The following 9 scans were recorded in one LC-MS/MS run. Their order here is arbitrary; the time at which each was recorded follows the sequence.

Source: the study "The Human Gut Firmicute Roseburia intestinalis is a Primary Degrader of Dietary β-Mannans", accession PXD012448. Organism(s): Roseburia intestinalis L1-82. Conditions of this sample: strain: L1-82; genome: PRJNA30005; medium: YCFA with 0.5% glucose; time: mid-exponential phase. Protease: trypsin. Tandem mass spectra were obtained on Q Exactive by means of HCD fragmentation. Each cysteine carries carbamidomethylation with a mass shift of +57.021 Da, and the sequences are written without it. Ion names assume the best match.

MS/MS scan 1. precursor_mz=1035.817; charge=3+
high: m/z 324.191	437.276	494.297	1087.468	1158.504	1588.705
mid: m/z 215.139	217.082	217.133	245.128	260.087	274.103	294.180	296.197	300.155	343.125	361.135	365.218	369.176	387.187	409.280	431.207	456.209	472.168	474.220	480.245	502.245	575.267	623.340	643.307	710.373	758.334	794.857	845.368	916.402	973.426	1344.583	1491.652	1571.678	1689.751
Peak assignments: 215.139 [internal-IT], 217.082 [internal-ES], 217.133 [internal-PF-CO], 245.128 [internal-PF], 260.087 [internal-SGD], 274.103 [internal-GES], 294.180 [y2], 300.155 [internal-LGE], 324.191 [b3-NH3], 361.135 [internal-GESS], 365.218 [y3], 387.187 [internal-LGES], 431.207 [internal-PFW], 437.276 [b4-NH3], 480.245 [y4], 494.297 [b5-NH3], 502.245 [internal-PFWA], 623.340 [b6-NH3], 643.307 [y5], 710.373 [b7-NH3], 758.334 [y6], 794.857 [y14²⁺], 845.368 [y7], 916.402 [y8], 973.426 [y9], 1087.468 [y10], 1158.504 [y11], 1344.583 [y12], 1491.652 [y13], 1571.678 [y14-NH3], 1588.705 [y14], 1689.751 [y15]
Rank 1: QVILGESSETSGDITPFWANGASDYDAFK, very high, 99%
Elution time: 73.7 minutes

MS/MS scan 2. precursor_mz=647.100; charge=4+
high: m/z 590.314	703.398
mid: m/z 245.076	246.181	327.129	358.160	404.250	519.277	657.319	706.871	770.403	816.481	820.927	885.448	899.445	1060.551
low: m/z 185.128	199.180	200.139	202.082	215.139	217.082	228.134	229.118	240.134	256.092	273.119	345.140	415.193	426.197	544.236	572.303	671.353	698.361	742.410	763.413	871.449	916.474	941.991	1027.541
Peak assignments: 185.128 [internal-AI], 200.139 [internal-LN-CO], 202.082 [internal-NS], 217.082 [internal-DE-CO], 228.134 [internal-LN], 229.118 [internal-ID], 245.076 [internal-DE], 246.181 [y2], 273.119 [internal-NSA], 345.140 [internal-ADGT], 358.160 [internal-DEL], 404.250 [y4], 415.193 [b4], 519.277 [y5], 544.236 [b5], 572.303 [y6-H2O], 590.314 [y6], 657.319 [b6], 671.353 [b12²⁺], 698.361 [b13-NH3²⁺], 703.398 [y7], 706.871 [b13²⁺], 742.410 [a7], 763.413 [b14²⁺], 770.403 [b7], 816.481 [y8], 820.927 [b15²⁺], 871.449 [a8], 885.448 [b16²⁺], 899.445 [b8], 941.991 [b17²⁺], 1027.541 [b9], 1060.551 [y10]
Rank 1: KGNDELIEKLNSAIDELLADGTVK, very high, 99%
Elution time: 62.3 minutes

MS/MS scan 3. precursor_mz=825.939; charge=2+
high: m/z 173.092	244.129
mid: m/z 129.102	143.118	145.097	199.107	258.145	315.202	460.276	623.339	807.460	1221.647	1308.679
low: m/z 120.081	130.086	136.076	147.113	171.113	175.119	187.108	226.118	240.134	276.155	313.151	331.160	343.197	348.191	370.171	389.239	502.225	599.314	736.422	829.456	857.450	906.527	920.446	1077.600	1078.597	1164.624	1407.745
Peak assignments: 129.102 [y1-H2O], 130.086 [y1-NH3], 136.076 [Imm-Y], 143.118 [internal-AV-CO], 145.097 [a2], 147.113 [y1], 171.113 [internal-AV], 173.092 [b2], 187.108 [internal-VS], 226.118 [b3-H2O], 244.129 [b3], 258.145 [y2-H2O], 276.155 [y2], 315.202 [a4], 331.160 [internal-VSGS], 343.197 [b4], 348.191 [internal-AIY], 389.239 [y3], 460.276 [y4], 623.339 [y5], 736.422 [y6], 807.460 [y7], 906.527 [y8], 1077.600 [y10], 1078.597 [y10+i], 1164.624 [y11], 1221.647 [y12], 1308.679 [y13], 1407.745 [y14]
Rank 1: TAAVSGSGNVAIYAIEK, very high, 99%
Elution time: 30.2 minutes

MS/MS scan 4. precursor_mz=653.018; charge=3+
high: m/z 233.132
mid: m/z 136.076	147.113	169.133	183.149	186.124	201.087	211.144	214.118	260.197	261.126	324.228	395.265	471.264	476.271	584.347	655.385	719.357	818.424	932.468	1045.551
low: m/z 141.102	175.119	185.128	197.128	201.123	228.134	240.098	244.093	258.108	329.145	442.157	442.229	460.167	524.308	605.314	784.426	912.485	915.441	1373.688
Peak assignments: 147.113 [y1], 183.149 [internal-IP-CO], 185.128 [internal-IA], 186.124 [internal-NV-CO], 197.128 [b2-CH4SO], 201.087 [internal-AE], 211.144 [internal-IP], 214.118 [internal-NV], 228.134 [internal-LN], 233.132 [a2], 240.098 [internal-EQ-H2O], 244.093 [internal-NE], 258.108 [internal-EQ], 260.197 [y2], 261.126 [b2], 324.228 [internal-IPI], 329.145 [internal-AEQ], 395.265 [internal-PIIA], 442.229 [internal-IAEQ], 460.167 [internal-NESE], 471.264 [b4], 476.271 [y4], 524.308 [internal-PIIAE], 584.347 [b5], 605.314 [y5], 655.385 [b6], 719.357 [y6], 784.426 [b7], 818.424 [y7], 912.485 [b8], 915.441 [y8-NH3], 932.468 [y8], 1045.551 [y9], 1373.688 [y12]
Rank 1: M(+15.99)IPIIAEQLNVNESEIK, very high, 99%
Elution time: 43.4 minutes

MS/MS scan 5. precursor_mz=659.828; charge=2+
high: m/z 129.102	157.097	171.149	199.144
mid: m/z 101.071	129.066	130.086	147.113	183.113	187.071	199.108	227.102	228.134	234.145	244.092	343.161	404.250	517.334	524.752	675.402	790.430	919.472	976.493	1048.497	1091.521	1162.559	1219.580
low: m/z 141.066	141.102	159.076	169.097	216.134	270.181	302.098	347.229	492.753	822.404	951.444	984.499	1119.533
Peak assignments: 101.071 [internal-GA-CO], 129.066 [internal-GA], 129.102 [a2], 130.086 [y1-NH3], 141.066 [internal-GT-H2O], 147.113 [y1], 157.097 [b2], 159.076 [internal-GT], 187.071 [internal-AD], 216.134 [y2-H2O], 228.134 [b3], 234.145 [y2], 244.092 [internal-GAD], 302.098 [internal-DGE], 343.161 [b4], 347.229 [y3], 404.250 [y4], 517.334 [y5], 675.402 [y7], 790.430 [y8], 919.472 [y9], 976.493 [y10], 1091.521 [y11], 1162.559 [y12], 1219.580 [y13]
Rank 1: VGADGEDGTLGLSK, very high, 99%
Another precursor seems to contribute: VVAPEELM(+15.99)NTAK (2+), giving 199.144 [b2], 270.181 [b3], 822.404 [y7], 951.444 [y8], 1048.497 [y9], 1119.533 [y10]
Elution time: 20.6 minutes

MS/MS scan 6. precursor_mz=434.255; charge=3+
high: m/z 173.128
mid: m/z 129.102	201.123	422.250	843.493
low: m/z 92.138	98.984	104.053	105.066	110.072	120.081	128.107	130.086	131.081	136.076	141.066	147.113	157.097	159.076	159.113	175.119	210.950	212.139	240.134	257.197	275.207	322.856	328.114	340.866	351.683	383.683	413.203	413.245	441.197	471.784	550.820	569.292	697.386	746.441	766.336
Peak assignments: 129.102 [y1-H2O], 130.086 [y1-NH3], 131.081 [internal-AS-CO], 141.066 [internal-AS-H2O], 147.113 [y1], 159.076 [internal-AS], 173.128 [a2], 201.123 [b2], 257.197 [y2-H2O], 275.207 [y2], 328.114 [internal-PDD], 413.245 [y7-H2O²⁺], 422.250 [y7²⁺], 441.197 [internal-PDDL], 471.784 [y8²⁺], 550.820 [y10²⁺], 569.292 [internal-PDDLK], 697.386 [internal-PDDLKK], 746.441 [y6], 843.493 [y7]
Rank 1: SIASVPDDLKKK, very high, 99%
Elution time: 15.1 minutes

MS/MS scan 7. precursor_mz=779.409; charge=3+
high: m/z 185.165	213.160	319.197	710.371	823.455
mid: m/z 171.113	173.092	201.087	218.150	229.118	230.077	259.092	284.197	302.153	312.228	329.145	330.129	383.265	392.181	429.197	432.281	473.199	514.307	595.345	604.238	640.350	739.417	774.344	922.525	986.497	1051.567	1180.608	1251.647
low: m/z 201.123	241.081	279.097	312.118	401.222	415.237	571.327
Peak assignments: 171.113 [internal-VA], 173.092 [internal-TA], 185.165 [a2], 201.087 [internal-AE], 201.123 [y2-NH3], 213.160 [b2], 218.150 [y2], 229.118 [internal-EV], 230.077 [internal-ND], 241.081 [internal-EE-H2O], 259.092 [internal-EE], 279.097 [internal-DY], 284.197 [internal-IVA], 302.153 [internal-VAM], 312.118 [internal-AEE-H2O], 312.228 [b3], 319.197 [y3], 329.145 [internal-VND], 330.129 [internal-AEE], 383.265 [b4], 392.181 [internal-IDY], 415.237 [internal-IVAM], 429.197 [internal-VAEE], 432.281 [y4], 514.307 [b5], 571.327 [b6], 595.345 [y5], 640.350 [b7-H2O], 710.371 [y6], 739.417 [b8-H2O], 823.455 [y7], 922.525 [y8], 986.497 [b10], 1051.567 [y9], 1180.608 [y10], 1251.647 [y11]
Rank 1: VIVAMGSVNDVAEEVIDYLTAK, very high, 99%
Elution time: 77.9 minutes

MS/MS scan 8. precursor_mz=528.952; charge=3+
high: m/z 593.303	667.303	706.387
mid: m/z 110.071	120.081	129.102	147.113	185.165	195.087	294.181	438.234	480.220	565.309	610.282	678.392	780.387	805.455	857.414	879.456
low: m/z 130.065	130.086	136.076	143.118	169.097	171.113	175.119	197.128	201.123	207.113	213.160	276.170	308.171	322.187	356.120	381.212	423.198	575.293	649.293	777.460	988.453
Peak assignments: 110.071 [Imm-H], 120.081 [Imm-F], 129.102 [y1-H2O], 130.086 [y1-NH3], 143.118 [internal-GI-CO], 147.113 [y1], 171.113 [internal-GI], 185.165 [internal-IV-CO], 195.087 [b2], 213.160 [internal-IV], 276.170 [y2-H2O], 294.181 [y2], 308.171 [b3], 381.212 [y3], 423.198 [b4], 438.234 [y4], 480.220 [b5], 565.309 [b12-H2O²⁺], 575.293 [b6-H2O], 593.303 [b6], 610.282 [y6], 649.293 [y7-H2O], 667.303 [y7], 678.392 [a7], 706.387 [b7], 777.460 [a8], 780.387 [y8], 805.455 [b8], 879.456 [y9]
Rank 1: HGIDGIIVIGGDGSFK, very high, 99%
Elution time: 37.9 minutes

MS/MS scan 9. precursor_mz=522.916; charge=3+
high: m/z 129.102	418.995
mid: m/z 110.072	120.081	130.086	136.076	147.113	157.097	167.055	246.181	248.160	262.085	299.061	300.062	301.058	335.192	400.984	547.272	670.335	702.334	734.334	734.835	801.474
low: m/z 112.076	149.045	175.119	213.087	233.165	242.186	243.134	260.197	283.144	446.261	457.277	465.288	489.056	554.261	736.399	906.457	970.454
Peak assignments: 110.072 [Imm-H], 129.102 [a2], 130.086 [y1-NH3], 136.076 [Imm-Y], 147.113 [y1], 157.097 [b2], 213.087 [internal-PD], 248.160 [y2], 262.085 [internal-GGM(+15.99)], 335.192 [y3], 547.272 [y5], 554.261 [y9²⁺], 702.334 [y13-CH4SO²⁺], 734.334 [y13²⁺], 734.835 [y13²⁺+i], 906.457 [y8-CH4SO], 970.454 [y8]
Rank 1: VGGM(+15.99)VHYM(+15.99)LPDSTK, very high, 99%
Elution time: 18.2 minutes